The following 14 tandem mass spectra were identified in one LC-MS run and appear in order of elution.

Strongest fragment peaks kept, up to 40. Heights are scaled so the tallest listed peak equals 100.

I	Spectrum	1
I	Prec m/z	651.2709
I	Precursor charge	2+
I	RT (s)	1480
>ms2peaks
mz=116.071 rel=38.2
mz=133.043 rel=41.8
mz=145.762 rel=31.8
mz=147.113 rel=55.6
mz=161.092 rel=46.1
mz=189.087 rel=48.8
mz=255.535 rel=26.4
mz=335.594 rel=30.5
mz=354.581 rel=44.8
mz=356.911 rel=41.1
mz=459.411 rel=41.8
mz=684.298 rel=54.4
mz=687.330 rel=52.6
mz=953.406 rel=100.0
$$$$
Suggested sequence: STC[Carbamidomethyl]DSNEM[Oxidation]TIK
Confidence: 0.90
Alternatives: none in contention
Modifications: carbamidomethylation on C3 and oxidation on M8 | Error: -0.2 ppm | Measured neutral mass: 1300.527 Da | Order not shown by the fragments: S1-T2, D4-I10
Fragment annotation: y1 147.113; y8 953.406; b2 189.087; a2 161.092; imm C(cam) 133.043

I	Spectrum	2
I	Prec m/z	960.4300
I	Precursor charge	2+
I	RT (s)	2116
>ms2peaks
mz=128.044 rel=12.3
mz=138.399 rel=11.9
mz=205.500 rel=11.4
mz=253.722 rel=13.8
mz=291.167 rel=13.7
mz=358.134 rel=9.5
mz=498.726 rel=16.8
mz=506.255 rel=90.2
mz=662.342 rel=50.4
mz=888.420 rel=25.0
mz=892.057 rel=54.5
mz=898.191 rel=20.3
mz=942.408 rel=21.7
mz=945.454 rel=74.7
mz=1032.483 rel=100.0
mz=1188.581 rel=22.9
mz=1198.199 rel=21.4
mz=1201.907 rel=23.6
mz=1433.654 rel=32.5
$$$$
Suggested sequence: EGDGQTGSGVSGPEGVSQSGK
Confidence: 0.90
Alternatives: none in contention
Modifications: none | Error: -2.6 ppm | Measured neutral mass: 1918.845 Da | Order not shown by the fragments: E1-Q5, T6-S8, G9-V10, G12-E14, G15-V16, S17-Q18, S19-K21
Fragment annotation: y3 291.167; y5 506.255; y7 662.342; y10 945.454; y11 1032.483; y13 1188.581; y16 1433.654; internal-GDGQ 358.134

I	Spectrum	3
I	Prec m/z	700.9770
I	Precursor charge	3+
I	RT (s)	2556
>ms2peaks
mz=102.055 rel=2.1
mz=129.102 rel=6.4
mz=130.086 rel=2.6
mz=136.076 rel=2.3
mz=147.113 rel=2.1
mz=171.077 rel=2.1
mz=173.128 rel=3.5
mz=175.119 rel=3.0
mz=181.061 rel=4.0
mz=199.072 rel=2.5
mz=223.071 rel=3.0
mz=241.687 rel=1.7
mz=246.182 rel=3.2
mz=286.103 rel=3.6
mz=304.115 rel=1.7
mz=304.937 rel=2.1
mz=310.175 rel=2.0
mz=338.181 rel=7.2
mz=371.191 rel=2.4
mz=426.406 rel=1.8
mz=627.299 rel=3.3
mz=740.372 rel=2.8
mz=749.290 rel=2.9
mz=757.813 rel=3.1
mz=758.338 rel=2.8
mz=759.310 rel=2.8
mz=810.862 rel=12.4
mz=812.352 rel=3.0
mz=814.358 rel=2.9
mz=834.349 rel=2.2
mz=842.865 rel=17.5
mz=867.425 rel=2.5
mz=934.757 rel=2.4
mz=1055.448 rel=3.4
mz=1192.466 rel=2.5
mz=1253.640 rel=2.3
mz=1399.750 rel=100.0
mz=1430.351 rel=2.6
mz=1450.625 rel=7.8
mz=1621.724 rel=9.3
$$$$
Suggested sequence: ESSLGIDSM[Oxidation]C[Carbamidomethyl]HQLNNHSR
Confidence: 0.90
Alternatives: none in contention
Modifications: oxidation on M9 and carbamidomethylation on C10 | Error: -1.0 ppm | Measured neutral mass: 2099.909 Da | Order not shown by the fragments: E1-S3, D7-Q12, N14-S17
Fragment annotation: y1 175.119; y5 627.299; y6 740.372; y12 2+ 757.813; y13 2+ 814.358; y14 2+ 842.865; b3 304.115; y12-CH4SO 1450.625; y12-NH3 2+ 749.290; y14-NH3 2+ 834.349; b2-H2O 199.072; b3-H2O 286.103; a1 102.055

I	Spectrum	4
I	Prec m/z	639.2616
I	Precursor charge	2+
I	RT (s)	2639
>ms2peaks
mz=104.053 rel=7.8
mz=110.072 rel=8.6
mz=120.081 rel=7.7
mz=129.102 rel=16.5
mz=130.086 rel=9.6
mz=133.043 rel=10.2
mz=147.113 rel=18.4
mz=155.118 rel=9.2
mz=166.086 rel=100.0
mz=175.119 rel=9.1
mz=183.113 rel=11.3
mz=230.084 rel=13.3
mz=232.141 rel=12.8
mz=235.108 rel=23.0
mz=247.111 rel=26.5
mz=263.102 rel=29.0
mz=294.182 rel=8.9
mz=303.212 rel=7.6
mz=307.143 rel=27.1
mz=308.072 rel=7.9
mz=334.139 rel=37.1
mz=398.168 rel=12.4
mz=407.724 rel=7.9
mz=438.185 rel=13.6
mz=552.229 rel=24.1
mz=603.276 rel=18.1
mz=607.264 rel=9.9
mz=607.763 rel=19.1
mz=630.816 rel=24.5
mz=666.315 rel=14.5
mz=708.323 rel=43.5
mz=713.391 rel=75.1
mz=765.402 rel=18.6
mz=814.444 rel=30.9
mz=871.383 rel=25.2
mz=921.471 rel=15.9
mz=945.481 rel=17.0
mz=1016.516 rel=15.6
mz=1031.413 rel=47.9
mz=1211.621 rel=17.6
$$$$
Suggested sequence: VM[Oxidation]C[Carbamidomethyl]YGVNMC[Carbamidomethyl]K
Confidence: 0.99
Alternatives: none in contention
Modifications: oxidation on M2, carbamidomethylation on C3 and carbamidomethylation on C9 | Error: +1.1 ppm | Measured neutral mass: 1276.509 Da | Order not shown by the fragments: V1-M2, G5-V6
Fragment annotation: y1 147.113; y2 307.143; y3 438.185; y4 552.229; y6 708.323; y7 871.383; y8 1031.413; b2 247.111; y1-H2O 129.102; y1-NH3 130.086; b2-CH4SO 183.113; precursor-CH4SO 2+ 607.264; imm M 104.053; imm C(cam) 133.043

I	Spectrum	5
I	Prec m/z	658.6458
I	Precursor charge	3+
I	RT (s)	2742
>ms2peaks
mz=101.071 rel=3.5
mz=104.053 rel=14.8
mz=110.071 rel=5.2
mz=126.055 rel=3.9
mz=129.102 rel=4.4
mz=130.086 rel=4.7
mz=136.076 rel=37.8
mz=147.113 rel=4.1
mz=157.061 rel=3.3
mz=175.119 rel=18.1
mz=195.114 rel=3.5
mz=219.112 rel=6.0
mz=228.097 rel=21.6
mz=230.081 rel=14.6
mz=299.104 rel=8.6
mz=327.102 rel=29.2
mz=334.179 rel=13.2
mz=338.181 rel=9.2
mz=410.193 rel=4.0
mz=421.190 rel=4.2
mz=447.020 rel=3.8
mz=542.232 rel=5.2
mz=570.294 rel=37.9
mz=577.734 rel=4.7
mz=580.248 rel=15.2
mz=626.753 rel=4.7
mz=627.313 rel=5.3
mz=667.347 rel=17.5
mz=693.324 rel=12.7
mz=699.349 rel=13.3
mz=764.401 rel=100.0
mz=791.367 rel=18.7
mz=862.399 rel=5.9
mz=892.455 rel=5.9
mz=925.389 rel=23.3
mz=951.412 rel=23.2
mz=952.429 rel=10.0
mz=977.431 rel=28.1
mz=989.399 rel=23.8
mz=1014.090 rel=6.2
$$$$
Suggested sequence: [Acetyl]-AHTGGNLSGNMQPPPPSGGR
Confidence: 0.90
Alternatives: none in contention
Modifications: acetylation on the N-terminus | Error: -0.9 ppm | Measured neutral mass: 1972.916 Da | Order not shown by the fragments: A1-H2, T3-N6, S8-N10, P15-G19
Fragment annotation: y1 175.119; y6 570.294; y7 667.347; y7 2+ 334.179; y8 764.401; y9 892.455; y18 2+ 862.399; b6 580.248; b7 693.324; b10 951.412; b9-H2O 2+ 410.193; b16-NH3 2+ 791.367; imm Q 101.071; imm M 104.053; imm H 110.071

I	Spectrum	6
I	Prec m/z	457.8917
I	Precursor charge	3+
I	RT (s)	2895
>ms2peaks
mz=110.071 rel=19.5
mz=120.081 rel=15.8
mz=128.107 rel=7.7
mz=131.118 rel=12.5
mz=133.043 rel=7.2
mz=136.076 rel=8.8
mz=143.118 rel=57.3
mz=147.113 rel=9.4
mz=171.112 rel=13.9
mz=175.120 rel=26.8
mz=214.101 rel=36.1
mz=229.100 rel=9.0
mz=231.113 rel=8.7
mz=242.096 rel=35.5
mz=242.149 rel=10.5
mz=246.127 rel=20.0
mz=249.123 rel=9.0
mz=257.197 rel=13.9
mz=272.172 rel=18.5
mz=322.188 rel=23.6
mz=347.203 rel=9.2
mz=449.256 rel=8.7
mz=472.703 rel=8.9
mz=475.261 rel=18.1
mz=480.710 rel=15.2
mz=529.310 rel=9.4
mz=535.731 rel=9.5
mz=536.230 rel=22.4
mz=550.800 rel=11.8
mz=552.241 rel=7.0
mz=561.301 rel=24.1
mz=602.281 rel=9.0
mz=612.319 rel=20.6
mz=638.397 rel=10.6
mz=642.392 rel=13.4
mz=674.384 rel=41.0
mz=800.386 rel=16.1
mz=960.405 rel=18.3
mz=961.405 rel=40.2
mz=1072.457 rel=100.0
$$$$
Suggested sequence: GLLQC[Carbamidomethyl]GMHQTAR
Confidence: 0.99
Alternatives: none in contention
Modifications: carbamidomethylation on C5 | Error: -1.1 ppm | Measured neutral mass: 1370.653 Da | Order not shown by the fragments: G1-L2, L3-Q4, G6-M7, T10-A11
Fragment annotation: y1 175.120; y3 347.203; y4 475.261; y5 612.319; y7 800.386; y8 960.405; y8 2+ 480.710; b2 171.112; y9-H2O 2+ 535.731; y9-NH3 2+ 536.230; a2 143.118; imm H 110.071; imm C(cam) 133.043

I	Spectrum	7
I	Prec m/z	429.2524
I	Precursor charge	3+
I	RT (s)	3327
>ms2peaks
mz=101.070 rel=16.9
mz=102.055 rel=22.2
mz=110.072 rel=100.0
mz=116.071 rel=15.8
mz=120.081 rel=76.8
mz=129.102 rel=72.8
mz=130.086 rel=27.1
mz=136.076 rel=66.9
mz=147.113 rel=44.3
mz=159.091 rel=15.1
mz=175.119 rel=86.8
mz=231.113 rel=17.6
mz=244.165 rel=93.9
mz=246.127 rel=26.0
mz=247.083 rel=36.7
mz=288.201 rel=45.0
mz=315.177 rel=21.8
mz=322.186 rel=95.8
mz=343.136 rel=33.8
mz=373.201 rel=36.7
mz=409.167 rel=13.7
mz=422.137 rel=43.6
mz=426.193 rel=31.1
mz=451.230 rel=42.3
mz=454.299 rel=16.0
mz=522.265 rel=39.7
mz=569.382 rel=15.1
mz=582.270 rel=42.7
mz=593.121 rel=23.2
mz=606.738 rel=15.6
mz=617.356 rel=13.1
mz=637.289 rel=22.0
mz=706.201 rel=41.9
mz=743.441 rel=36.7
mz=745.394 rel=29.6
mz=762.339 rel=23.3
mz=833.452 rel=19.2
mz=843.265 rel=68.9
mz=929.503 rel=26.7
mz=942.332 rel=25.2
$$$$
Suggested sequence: KC[Carbamidomethyl]HPPVLPLPK
Confidence: 0.99
Alternatives: none in contention
Modifications: carbamidomethylation on C2 | Error: -1.8 ppm | Measured neutral mass: 1284.735 Da | Order not shown by the fragments: K1-H3, P4-L7
Fragment annotation: y1 147.113; y2 244.165; y4 454.299; b3 426.193; b8 929.503; y1-H2O 129.102; y1-NH3 130.086; b3-NH3 409.167; imm H 110.072

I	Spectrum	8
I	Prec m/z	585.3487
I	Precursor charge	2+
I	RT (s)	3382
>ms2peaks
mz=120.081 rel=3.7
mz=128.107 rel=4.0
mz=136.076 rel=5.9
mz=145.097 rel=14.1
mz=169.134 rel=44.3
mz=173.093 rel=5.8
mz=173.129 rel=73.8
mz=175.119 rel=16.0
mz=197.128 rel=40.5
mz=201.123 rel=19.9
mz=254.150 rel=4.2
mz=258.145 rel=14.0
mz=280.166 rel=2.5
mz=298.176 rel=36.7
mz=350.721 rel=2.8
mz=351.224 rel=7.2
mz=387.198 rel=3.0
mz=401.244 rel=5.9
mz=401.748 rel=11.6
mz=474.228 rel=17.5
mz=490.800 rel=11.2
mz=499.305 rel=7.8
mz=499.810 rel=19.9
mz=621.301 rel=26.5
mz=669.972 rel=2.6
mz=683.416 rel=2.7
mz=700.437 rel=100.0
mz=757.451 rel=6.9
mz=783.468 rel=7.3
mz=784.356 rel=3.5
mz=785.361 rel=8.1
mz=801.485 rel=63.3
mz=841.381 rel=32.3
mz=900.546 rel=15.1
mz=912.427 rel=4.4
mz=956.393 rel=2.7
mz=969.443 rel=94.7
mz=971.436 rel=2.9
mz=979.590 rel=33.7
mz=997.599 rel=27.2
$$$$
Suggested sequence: TAPVTPLTTLR
Confidence: 0.99
Alternatives: none in contention
Modifications: none | Error: +1.1 ppm | Measured neutral mass: 1168.683 Da | Order not shown by the fragments: T1-A2, P6-L10
Fragment annotation: y1 175.119; y6 700.437; y6 2+ 350.721; y7 801.485; y7 2+ 401.244; y8 900.546; y9 997.599; y9 2+ 499.305; b2 173.093; y6-NH3 683.416; y7-H2O 783.468; y9-H2O 979.590; y9-NH3 2+ 490.800; a2 145.097; internal-PVT-H2O 280.166; internal-PVT 298.176
Looks chimeric with: SIGAGYFSPDR [z=2] - b2 201.123; b3 258.145; y3 387.198; y4 474.228; y5 621.301; y6 784.356; y7 841.381; y9 969.443

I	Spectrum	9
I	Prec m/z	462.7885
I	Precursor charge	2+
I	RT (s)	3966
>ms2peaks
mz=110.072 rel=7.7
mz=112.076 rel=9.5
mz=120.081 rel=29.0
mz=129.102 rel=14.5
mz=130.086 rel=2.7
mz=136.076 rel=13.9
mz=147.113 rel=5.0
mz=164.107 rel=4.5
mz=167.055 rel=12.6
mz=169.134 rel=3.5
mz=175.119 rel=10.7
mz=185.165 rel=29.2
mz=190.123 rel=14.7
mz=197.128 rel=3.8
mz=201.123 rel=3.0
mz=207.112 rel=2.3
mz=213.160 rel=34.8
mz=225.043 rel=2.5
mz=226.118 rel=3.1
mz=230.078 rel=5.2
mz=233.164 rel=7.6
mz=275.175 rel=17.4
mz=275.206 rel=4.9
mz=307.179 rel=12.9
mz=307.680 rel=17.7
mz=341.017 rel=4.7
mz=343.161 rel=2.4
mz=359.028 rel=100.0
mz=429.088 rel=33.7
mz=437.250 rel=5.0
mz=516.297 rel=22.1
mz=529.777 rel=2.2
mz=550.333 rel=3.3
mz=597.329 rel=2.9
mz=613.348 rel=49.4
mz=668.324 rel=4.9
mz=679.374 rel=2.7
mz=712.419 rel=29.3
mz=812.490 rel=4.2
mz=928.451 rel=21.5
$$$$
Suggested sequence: IVVPPMLR
Confidence: 0.98
Alternatives: none in contention
Modifications: none | Error: -0.2 ppm | Measured neutral mass: 923.562 Da | Order not shown by the fragments: I1-V2, P5-L7
Fragment annotation: y1 175.119; y4 516.297; y5 613.348; y5 2+ 307.179; y6 712.419; b2 213.160; a2 185.165

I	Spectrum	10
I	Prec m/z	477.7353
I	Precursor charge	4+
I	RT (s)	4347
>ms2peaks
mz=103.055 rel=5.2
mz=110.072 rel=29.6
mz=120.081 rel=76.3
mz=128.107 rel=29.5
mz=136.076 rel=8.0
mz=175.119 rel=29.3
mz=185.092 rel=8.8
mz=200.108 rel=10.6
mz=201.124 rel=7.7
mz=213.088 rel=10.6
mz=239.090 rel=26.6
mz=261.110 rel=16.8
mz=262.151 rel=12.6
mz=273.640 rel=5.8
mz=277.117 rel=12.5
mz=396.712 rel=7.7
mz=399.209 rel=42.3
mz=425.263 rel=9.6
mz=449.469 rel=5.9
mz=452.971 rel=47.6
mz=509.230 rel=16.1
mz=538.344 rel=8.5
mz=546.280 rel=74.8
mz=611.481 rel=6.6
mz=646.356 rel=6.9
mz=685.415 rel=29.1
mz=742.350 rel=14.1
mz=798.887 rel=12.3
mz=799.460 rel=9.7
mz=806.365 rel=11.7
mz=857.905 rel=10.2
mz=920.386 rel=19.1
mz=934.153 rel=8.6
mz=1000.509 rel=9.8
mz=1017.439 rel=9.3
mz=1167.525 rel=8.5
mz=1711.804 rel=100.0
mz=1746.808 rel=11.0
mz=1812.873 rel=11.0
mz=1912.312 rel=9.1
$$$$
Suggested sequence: VPDLC[Carbamidomethyl]RPYDFVFHSR
Confidence: 0.99
Alternatives: none in contention
Modifications: carbamidomethylation on C5 | Error: -1.4 ppm | Measured neutral mass: 1906.912 Da | Order not shown by the fragments: C5-D9, F10-V11
Fragment annotation: y1 175.119; y2 262.151; y3 399.209; y3 2+ 200.108; y4 546.280; y4 2+ 273.640; y6 2+ 396.712; y11 2+ 742.350; y12 2+ 798.887; y13 1711.804; y14 4+ 452.971; internal-PD-CO 185.092; internal-PD 213.088; imm H 110.072; imm F 120.081; imm Y 136.076

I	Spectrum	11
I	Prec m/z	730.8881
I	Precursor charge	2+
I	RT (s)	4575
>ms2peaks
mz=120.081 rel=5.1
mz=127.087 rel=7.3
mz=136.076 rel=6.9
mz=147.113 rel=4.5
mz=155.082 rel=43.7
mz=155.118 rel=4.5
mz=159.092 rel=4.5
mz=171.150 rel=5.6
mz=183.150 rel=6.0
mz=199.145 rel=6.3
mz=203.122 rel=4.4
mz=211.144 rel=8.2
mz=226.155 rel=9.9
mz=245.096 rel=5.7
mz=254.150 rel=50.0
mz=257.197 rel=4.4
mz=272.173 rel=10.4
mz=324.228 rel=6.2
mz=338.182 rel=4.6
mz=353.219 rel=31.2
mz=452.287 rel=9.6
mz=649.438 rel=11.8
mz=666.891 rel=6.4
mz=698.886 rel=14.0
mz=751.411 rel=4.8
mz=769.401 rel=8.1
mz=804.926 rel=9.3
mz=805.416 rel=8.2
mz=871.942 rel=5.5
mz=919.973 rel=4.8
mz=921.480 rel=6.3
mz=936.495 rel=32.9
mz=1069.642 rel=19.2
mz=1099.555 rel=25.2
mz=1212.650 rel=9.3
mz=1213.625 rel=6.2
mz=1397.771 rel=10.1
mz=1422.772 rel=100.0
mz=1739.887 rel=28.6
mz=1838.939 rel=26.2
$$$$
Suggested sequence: M[Oxidation]PM[Oxidation]PVIQAMGILK
Confidence: 0.90
Alternatives: none in contention
Modifications: oxidation on M1 and oxidation on M3 | Error: +1.1 ppm | Measured neutral mass: 1459.762 Da | Order not shown by the fragments: M1-P2, P4-L12
Fragment annotation: y1 147.113; y10 1069.642; b2 245.096; precursor-CH4SO 2+ 698.886

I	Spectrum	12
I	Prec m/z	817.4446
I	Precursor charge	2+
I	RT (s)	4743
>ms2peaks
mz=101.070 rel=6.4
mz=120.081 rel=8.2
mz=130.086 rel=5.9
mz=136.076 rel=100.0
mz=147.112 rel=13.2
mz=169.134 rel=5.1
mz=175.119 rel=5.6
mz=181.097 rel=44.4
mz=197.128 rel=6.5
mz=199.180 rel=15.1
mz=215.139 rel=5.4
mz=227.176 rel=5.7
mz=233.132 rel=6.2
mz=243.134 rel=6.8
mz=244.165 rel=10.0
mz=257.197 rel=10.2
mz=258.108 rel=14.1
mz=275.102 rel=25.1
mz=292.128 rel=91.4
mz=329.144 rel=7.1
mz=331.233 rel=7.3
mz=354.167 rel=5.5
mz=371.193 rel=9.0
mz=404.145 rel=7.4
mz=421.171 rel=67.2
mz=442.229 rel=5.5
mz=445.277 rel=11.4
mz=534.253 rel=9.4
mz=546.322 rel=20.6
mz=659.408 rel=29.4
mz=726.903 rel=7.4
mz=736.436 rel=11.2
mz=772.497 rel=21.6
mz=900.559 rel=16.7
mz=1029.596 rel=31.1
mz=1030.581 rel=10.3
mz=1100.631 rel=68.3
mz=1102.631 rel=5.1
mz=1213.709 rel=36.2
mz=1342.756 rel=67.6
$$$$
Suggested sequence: YQEIAEQILTNAIK
Confidence: 0.99
Alternatives: none in contention
Modifications: none | Error: +1.4 ppm | Measured neutral mass: 1632.875 Da | Order not shown by the fragments: Y1-Q2, A12-I13
Fragment annotation: y1 147.112; y3 331.233; y4 445.277; y5 546.322; y6 659.408; y7 772.497; y8 900.559; y9 1029.596; y10 1100.631; y11 1213.709; y12 1342.756; b2 292.128; b3 421.171; b4 534.253; y1-NH3 130.086; y13-H2O 2+ 726.903; b2-NH3 275.102; b3-NH3 404.145; internal-LT-H2O 197.128; internal-IL-CO 199.180; internal-LT 215.139; internal-IL 227.176; internal-EI 243.134; internal-QE 258.108; internal-AEQ 329.144; internal-QEI 371.193; internal-QEIA 442.229; imm Q 101.070; imm Y 136.076

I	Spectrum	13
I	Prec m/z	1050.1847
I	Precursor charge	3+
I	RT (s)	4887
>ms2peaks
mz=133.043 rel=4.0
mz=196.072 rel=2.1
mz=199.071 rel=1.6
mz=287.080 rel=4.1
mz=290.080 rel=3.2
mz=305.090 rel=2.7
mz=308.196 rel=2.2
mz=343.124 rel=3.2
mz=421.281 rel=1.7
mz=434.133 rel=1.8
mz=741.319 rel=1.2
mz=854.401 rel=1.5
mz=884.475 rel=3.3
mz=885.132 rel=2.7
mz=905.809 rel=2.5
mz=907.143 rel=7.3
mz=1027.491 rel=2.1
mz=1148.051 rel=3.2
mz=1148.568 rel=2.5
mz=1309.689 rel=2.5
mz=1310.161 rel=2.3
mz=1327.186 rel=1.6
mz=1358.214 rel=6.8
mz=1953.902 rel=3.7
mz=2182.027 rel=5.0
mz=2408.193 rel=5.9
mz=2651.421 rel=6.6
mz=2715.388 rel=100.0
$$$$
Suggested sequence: GSC[Carbamidomethyl]EPPIILEVSYC[Carbamidomethyl]GTSPEERPILM[Oxidation]LGK
Confidence: 0.90
Alternatives: none in contention
Modifications: carbamidomethylation on C3, carbamidomethylation on C14 and oxidation on M25 | Error: +1.0 ppm | Measured neutral mass: 3147.532 Da | Order not shown by the fragments: G1-C3, P6-I7, E10-V11, S12-K28
Fragment annotation: y17 1953.902; y19 2182.027; y20 2+ 1148.051; y21 2408.193; y23 2+ 1309.689; y24 2715.388; y24 2+ 1358.214; b3 305.090; b4 434.133; b7 741.319; b8 854.401; b3-H2O 287.080; internal-C[Carbamidomethyl]E 290.080; internal-PPI 308.196; internal-PPII 421.281; imm C(cam) 133.043

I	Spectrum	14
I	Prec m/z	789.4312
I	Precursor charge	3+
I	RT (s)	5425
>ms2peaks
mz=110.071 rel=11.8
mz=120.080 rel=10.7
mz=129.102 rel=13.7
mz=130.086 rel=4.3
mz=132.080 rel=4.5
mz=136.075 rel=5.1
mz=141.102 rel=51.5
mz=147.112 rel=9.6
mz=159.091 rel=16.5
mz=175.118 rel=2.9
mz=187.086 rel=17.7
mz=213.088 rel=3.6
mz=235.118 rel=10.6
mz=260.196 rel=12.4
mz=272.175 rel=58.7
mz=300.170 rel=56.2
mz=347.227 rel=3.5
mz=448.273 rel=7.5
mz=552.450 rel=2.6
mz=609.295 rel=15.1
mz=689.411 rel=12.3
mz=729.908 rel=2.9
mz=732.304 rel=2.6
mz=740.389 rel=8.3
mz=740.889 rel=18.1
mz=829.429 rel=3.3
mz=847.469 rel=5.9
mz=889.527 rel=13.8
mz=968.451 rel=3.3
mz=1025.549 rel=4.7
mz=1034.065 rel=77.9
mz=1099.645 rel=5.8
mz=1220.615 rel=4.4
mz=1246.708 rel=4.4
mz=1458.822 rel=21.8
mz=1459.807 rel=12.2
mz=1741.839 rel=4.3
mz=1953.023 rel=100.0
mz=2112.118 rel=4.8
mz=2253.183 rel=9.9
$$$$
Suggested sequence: LWLSSSPHPDFPISILQTSIK
Confidence: 0.90
Alternatives: none in contention
Modifications: none | Error: +1.5 ppm | Measured neutral mass: 2365.272 Da | Order not shown by the fragments: L3-H8, P9-I13, S14-I15, L16-Q17
Fragment annotation: y1 147.112; y2 260.196; y3 347.227; y4 448.273; y6 689.411; y8 889.527; y13 1458.822; y13 2+ 729.908; y19 2+ 1034.065; y20 2253.183; b2 300.170; y1-H2O 129.102; y1-NH3 130.086; y19-NH3 2+ 1025.549; a2 272.175; internal-PD 213.088; internal-PH 235.118; imm H 110.071; imm F 120.080; imm W 159.091

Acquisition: Species sampled: Drosophila melanogaster. Conditions of this sample: strain: w1118; material: sperm from seminal vesicles; time: 7 days old; medium: cornmeal medium. The digestion used trypsin. The instrument was Q Exactive.